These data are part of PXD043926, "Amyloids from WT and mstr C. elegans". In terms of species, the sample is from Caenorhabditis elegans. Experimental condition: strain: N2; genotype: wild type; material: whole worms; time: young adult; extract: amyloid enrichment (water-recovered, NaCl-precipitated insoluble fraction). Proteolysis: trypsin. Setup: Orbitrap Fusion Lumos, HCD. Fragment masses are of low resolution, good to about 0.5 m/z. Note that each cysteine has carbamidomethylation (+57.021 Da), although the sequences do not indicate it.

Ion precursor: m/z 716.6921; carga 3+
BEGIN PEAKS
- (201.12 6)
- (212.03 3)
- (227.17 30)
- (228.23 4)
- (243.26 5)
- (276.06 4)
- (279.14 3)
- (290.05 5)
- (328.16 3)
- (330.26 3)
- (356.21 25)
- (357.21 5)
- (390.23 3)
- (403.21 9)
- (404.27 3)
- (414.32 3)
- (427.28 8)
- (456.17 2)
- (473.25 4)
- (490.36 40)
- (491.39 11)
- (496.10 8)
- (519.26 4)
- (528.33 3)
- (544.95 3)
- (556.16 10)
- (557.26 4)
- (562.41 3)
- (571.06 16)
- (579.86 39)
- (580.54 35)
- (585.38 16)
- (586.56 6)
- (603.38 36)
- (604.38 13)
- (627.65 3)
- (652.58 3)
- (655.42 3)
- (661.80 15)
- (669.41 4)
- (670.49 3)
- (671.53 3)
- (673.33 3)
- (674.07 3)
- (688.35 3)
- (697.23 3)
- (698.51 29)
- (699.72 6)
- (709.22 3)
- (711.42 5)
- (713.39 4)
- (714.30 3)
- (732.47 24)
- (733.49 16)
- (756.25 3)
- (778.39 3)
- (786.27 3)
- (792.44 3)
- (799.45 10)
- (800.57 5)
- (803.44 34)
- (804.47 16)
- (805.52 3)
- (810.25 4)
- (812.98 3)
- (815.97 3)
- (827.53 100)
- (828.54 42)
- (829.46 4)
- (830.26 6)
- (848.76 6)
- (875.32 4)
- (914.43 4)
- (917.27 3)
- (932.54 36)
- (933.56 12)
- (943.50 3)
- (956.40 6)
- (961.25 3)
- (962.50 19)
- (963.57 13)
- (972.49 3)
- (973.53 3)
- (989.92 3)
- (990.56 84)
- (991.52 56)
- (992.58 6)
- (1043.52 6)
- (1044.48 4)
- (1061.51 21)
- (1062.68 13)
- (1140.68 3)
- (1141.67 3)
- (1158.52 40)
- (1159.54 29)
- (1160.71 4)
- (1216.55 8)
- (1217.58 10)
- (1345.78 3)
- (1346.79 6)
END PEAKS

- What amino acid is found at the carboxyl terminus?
  Arginine, written R.

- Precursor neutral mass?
  The value is 2147.054 Da, the product of (m/z − 1.00728) and 3.

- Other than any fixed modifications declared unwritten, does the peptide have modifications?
  Nope.

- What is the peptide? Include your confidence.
  RIWELEYPEEAEISLDR
How sure: almost certain, 99%

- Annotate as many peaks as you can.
  y3: 403.21
y4: 490.36
y5: 603.38
y6: 732.47
y7: 803.44
y8: 932.54
y9: 1061.51
y10: 1158.52
y10 2+: 579.86
y11 2+: 661.80
b4: 585.38
b5: 698.51
b6: 827.53
b6 2+: 414.32
b7: 990.56
b9: 1216.55
b10: 1345.78
y4-NH3: 473.25
y10-H2O 2+: 571.06
b7-NH3: 973.53
a6: 799.45
a7: 962.50
y3 isotope: 404.27
y4 isotope: 491.39
b4 isotope: 586.56
y5 isotope: 604.38
y7 isotope: 804.47
b6 isotope: 828.54
y8 isotope: 933.56
b7 isotope: 991.52
y9 isotope: 1062.68
y10 isotope: 1159.54

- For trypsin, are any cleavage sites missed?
  Uncut after R1; total 1.

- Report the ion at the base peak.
  mz=827.53; ion=b6; description=the first 6 residues (RIWELE), charge 1+

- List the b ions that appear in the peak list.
  b4, b5, b6, b7, b9 and b10.